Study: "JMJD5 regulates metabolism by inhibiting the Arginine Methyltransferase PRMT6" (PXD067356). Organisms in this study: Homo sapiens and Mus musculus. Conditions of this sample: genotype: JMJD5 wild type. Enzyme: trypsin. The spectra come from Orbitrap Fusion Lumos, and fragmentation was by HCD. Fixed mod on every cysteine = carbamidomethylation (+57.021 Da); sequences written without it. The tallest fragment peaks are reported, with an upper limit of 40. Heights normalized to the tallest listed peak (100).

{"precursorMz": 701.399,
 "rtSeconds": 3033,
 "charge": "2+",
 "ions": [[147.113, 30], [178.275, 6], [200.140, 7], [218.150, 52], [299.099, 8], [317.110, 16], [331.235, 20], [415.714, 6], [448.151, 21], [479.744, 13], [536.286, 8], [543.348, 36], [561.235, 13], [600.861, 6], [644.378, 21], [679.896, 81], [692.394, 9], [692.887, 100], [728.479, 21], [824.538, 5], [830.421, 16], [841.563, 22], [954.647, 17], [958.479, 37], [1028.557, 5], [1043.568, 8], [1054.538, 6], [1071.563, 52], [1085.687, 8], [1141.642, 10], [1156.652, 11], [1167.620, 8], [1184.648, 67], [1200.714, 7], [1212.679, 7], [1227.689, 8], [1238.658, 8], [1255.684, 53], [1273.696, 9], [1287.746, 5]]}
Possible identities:
- (carb)-ASDMLIRQLLAK: good, 85%
Theoretical neutral mass: 1400.7810 Da | Matched intensity: 86% | Bond coverage: 11 of 11 | Residues whose order the peaks leave open: none
Fragment annotation: 147.113: y1 +K | 218.150: y2 +A | 331.235: y3 +L | 728.479: y6 +RQL | 841.563: y7 +I | 954.647: y8 +L | 1085.687: y9 +M | 543.348: y9^2 | 1200.714: y10 +D | 600.861: y10^2 | 1287.746: y11 +S | 644.378: y11^2 | 317.110: b3 +(carb)-ASD | 448.151: b4 +M | 561.235: b5 +L | 830.421: b7 +IR | 415.714: b7^2 | 958.479: b8 +Q | 479.744: b8^2 | 1071.563: b9 +L | 536.286: b9^2 | 1184.648: b10 +L | 1255.684: b11 +A | 200.140: y2-H2O | 824.538: y7-NH3 | 299.099: b3-H2O | 1054.538: b9-NH3 | 1167.620: b10-NH3 | 1238.658: b11-NH3 | 1043.568: a9 | 1156.652: a10 | 1227.689: a11 | 692.394: p-H2O^2 | 692.887: p-NH3^2